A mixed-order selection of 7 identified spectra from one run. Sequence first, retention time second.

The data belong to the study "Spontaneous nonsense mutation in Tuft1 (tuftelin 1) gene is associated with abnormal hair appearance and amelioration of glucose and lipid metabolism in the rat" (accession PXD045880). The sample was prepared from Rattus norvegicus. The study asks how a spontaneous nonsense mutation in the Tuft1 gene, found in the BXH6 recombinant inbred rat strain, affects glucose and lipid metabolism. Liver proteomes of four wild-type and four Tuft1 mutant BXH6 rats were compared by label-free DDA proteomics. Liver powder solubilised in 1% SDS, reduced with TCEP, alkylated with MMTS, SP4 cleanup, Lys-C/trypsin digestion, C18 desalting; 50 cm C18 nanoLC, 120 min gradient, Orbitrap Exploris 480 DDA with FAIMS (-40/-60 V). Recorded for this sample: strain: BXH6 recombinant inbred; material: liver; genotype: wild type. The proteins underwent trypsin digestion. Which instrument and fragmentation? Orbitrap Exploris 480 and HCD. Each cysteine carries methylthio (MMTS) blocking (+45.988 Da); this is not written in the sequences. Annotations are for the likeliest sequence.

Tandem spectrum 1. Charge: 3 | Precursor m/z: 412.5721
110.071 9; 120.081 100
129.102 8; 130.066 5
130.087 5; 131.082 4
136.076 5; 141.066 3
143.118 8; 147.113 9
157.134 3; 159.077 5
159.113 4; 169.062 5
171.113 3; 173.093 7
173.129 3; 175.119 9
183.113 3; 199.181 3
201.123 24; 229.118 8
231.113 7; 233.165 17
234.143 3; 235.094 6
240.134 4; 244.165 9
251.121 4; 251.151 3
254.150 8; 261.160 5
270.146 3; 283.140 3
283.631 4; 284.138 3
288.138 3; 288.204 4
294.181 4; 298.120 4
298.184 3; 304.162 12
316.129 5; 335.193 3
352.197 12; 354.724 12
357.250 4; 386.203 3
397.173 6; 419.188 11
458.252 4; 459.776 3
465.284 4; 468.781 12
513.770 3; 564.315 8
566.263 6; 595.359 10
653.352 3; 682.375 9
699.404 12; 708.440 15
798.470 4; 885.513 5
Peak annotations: 147.113 y1 +K | 244.165 y2 +P | 357.250 y3 +L | 595.359 y5 +TH | 298.184 y5 2+ | 708.440 y6 +L | 354.724 y6 2+ | 468.781 y8 2+ +DI | 129.102 y1-H2O | 130.087 y1-NH3 | 459.776 y8-H2O 2+ | 169.062 b2-H2O | 397.173 b4-H2O | 159.077 a2 | 352.197 internal LTH | 465.284 internal ILTH | 110.071 H immonium
ID: EGIDILTHLPK - confident
RT (min): 78.1

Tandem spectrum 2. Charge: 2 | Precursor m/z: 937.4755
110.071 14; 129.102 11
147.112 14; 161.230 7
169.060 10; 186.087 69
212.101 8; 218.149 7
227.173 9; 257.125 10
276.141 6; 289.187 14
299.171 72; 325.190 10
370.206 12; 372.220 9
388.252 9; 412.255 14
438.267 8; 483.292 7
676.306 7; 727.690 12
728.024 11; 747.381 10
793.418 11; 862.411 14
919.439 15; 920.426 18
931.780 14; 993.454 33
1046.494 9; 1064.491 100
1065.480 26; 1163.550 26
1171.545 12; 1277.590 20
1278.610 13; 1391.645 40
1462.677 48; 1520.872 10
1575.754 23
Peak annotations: 147.112 y1 +K | 218.149 y2 +A | 289.187 y3 +A | 388.252 y4 +V | 747.381 y7 +ETE | 862.411 y8 +D | 993.454 y9 +M | 1064.491 y10 +A | 1163.550 y11 +V | 1277.590 y12 +N | 1391.645 y13 +N | 1462.677 y14 +A | 1575.754 y15 +L | 186.087 b2 +GQ | 299.171 b3 +I | 412.255 b4 +L | 483.292 b5 +A | 129.102 y1-H2O | 169.060 b2-NH3 | 793.418 b8-NH3 | 227.173 internal IL
ID: GQILANNVAMDETEVAAK - confident
RT (min): 67.7

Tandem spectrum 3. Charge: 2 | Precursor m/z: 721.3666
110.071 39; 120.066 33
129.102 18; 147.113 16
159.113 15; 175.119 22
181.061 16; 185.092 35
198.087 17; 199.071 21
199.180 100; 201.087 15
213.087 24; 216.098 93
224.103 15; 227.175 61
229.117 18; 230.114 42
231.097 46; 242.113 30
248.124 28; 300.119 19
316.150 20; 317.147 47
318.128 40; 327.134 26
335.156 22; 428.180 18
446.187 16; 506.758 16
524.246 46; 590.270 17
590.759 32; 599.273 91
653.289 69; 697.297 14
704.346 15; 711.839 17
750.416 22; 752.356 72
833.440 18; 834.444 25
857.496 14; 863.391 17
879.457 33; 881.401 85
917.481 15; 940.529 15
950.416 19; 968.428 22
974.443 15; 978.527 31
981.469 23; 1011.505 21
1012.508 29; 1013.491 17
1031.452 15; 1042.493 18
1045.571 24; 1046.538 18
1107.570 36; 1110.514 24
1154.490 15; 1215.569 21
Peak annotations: 120.066 y1 +T | 248.124 y2 +Q | 335.156 y3 +S | 974.443 y9 | 227.175 b2 +LL | 750.416 b8 | 879.457 b9 +E | 978.527 b10 +V | 1107.570 b11 +E | 230.114 y2-H2O | 231.097 y2-NH3 | 317.147 y3-H2O | 318.128 y3-NH3 | 446.187 y4-H2O | 199.180 a2 | 224.103 internal PSG-H2O | 242.113 internal PSG | 316.150 internal VES | 524.246 internal PSGPGQ
ID: LLPSGPGQEVESQT - confident
RT (min): 62.0

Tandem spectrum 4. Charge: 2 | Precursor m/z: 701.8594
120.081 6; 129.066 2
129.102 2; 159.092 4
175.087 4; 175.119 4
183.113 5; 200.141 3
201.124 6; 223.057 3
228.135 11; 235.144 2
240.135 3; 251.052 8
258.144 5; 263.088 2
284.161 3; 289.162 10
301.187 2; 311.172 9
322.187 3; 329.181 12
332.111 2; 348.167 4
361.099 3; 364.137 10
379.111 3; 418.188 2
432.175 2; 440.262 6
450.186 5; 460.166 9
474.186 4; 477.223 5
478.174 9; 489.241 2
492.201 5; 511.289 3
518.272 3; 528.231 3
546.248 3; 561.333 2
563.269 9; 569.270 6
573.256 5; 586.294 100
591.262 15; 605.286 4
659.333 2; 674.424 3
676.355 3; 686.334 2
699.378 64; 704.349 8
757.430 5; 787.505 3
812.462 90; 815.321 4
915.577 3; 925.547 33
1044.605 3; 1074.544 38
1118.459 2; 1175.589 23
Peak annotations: 175.119 y1 +R | 289.162 y2 +N | 489.241 y4 +AE | 586.294 y5 +P | 699.378 y6 +L | 812.462 y7 +I | 925.547 y8 +I | 1074.544 y9 +C | 1175.589 y10 +T | 129.066 b2 +AG | 228.135 b3 +V | 329.181 b4 +T | 478.174 b5 +C | 591.262 b6 +I | 704.349 b7 +I | 569.270 y5-NH3 | 311.172 b4-H2O | 460.166 b5-H2O | 573.256 b6-H2O | 686.334 b7-H2O | 200.141 a3 | 301.187 a4 | 450.186 a5 | 563.269 a6 | 676.355 a7 | 183.113 internal VT-H2O | 201.124 internal VT | 223.057 internal TC-CO | 240.135 internal GVT-H2O | 251.052 internal TC | 258.144 internal GVT | 263.088 internal CI | 364.137 internal TCI | 477.223 internal TCII
ID: AGVTCIILPAENR - probable
RT (min): 90.6

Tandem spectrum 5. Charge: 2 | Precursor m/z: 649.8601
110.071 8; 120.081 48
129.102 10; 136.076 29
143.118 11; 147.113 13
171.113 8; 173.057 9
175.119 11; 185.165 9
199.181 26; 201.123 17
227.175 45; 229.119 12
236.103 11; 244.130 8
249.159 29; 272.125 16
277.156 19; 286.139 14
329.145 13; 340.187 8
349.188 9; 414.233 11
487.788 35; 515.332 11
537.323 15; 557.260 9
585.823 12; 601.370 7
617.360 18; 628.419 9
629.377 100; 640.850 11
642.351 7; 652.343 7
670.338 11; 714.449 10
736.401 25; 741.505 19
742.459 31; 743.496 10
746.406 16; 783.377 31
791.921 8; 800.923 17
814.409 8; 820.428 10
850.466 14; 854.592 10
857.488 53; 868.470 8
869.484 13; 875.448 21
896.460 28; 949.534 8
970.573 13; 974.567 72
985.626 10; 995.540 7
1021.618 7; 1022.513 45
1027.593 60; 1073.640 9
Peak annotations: 175.119 y1 +R | 629.377 y5 | 742.459 y6 +L | 857.488 y7 +D | 970.573 y8 +L | 1027.593 y9 +G | 173.057 b2 +DG | 272.125 b3 +V | 329.145 b4 +G | 557.260 b6 +LD | 670.338 b7 +L | 244.130 a3 | 640.850 p-H2O 2+ | 286.139 internal GLD | 120.081 F immonium
ID: DGVGLDLPPLFR - confident
RT (min): 119.2

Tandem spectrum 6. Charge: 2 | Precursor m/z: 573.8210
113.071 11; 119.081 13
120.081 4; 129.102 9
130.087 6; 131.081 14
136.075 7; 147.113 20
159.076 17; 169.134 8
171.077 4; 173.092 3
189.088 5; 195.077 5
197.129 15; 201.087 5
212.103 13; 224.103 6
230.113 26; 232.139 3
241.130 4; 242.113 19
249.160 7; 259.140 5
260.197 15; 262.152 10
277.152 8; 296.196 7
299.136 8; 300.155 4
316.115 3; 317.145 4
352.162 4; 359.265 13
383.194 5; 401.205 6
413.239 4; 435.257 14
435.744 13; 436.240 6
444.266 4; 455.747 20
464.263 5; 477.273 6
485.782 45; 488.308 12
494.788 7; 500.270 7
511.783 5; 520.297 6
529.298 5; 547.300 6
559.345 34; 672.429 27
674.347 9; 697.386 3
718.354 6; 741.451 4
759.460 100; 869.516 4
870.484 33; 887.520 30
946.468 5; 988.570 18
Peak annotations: 147.113 y1 +K | 260.197 y2 +L | 359.265 y3 +V | 488.308 y4 +E | 559.345 y5 +A | 672.429 y6 +L | 759.460 y7 +S | 887.520 y8 +Q | 444.266 y8 2+ | 988.570 y9 +T | 494.788 y9 2+ | 159.076 b2 +AS | 129.102 y1-H2O | 130.087 y1-NH3 | 741.451 y7-H2O | 869.516 y8-H2O | 435.257 y8-H2O 2+ | 485.782 y9-H2O 2+ | 529.298 y10-H2O 2+ | 242.113 b3-H2O | 131.081 a2 | 171.077 internal ST-H2O | 173.092 internal AE-CO | 189.088 internal ST | 201.087 internal AE | 212.103 internal TQ-H2O | 230.113 internal TQ | 299.136 internal STQ-H2O | 300.155 internal AEV | 317.145 internal STQ | 401.205 internal SLAE | 413.239 internal LAEV
ID: ASTQSLAEVLK - confident
RT (min): 57.5

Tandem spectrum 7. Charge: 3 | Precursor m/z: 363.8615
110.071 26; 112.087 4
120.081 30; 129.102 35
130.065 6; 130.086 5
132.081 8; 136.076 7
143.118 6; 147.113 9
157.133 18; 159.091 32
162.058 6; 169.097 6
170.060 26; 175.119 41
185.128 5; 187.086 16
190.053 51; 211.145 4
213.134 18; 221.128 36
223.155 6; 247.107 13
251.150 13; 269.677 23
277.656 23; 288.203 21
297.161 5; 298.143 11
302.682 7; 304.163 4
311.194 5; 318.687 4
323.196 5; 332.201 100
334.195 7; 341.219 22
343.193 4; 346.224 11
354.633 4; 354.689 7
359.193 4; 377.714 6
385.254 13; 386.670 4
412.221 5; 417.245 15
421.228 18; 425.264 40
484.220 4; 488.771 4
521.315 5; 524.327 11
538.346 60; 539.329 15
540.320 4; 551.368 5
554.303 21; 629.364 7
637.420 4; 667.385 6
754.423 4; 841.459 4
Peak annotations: 175.119 y1 +R | 304.163 y2 +E | 417.245 y3 +I | 554.303 y4 +H | 277.656 y4 2+ | 667.385 y5 +L | 334.195 y5 2+ | 754.423 y6 +S | 377.714 y6 2+ | 841.459 y7 +S | 421.228 y7 2+ | 412.221 y7-H2O 2+ | 221.128 a2 | 110.071 H immonium | 112.087 R-NH3 immonium | 120.081 F immonium
ID: TFSSLHIER - confident
RT (min): 38.8